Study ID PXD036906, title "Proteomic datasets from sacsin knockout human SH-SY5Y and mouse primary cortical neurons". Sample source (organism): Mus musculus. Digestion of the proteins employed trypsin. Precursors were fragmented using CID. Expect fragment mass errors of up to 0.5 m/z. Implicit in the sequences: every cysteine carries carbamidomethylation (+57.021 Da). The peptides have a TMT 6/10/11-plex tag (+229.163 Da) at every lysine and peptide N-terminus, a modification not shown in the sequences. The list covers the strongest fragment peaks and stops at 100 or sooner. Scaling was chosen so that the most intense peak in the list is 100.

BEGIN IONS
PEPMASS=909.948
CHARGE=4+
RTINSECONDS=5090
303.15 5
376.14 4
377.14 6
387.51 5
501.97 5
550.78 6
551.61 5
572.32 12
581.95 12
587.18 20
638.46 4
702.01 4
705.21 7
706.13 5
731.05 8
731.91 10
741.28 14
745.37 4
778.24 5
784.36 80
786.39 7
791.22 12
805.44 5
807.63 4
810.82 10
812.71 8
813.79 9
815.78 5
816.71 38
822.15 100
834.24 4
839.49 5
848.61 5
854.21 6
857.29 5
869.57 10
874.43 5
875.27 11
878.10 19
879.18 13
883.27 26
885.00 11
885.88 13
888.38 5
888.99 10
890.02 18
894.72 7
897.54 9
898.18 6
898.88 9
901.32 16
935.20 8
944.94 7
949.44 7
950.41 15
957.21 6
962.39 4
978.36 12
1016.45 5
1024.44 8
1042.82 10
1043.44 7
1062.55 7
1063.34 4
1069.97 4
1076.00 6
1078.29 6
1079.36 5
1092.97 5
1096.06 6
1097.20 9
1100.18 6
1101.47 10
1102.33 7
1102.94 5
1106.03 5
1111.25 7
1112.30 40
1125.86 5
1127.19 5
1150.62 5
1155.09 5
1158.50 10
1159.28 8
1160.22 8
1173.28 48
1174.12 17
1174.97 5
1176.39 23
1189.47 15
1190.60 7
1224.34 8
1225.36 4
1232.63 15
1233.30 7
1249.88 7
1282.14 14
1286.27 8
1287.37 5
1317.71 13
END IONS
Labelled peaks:
705.21  y(5)
834.24  y(6)
962.39  y(7)
1173.28  y(9)
587.18  y(9)^2+
1286.27  y(10)
1224.34  y(19)^2+
816.71  y(19)^3+
1282.14  y(20)^2+
1317.71  y(21)^2+
791.22  b(5)
1189.47  b(9)
885.88  b(14)^2+
950.41  b(15)^2+
1042.82  b(16)^2+
1176.39  b(18)^2+
784.36  b(18)^3+
1232.63  b(19)^2+
822.15  b(19)^3+
978.36  b(23)^3+
1112.30  b(26)^3+
1101.47  y(17)-H2O^2+
1174.12  y(9) isotope
1190.60  b(9) isotope
1287.37  y(10) isotope
Best hit: TPESFVLADMPVRPEWHELPNQEWSEQR
Probability correct: 0.99
Formula: C160[13C]4H243N42[15N]O49S
Theoretical neutral mass: 3635.7670 Da
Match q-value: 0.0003
From protein: Tyrosine-protein phosphatase non-receptor type 12 (Ptpn12, P35831)
Location: 681-708
Order not fixed by the main ion series: T1-F5, V6-L7, M10-P14, H17-E18, P20-N21, W24-E26, Q27-R28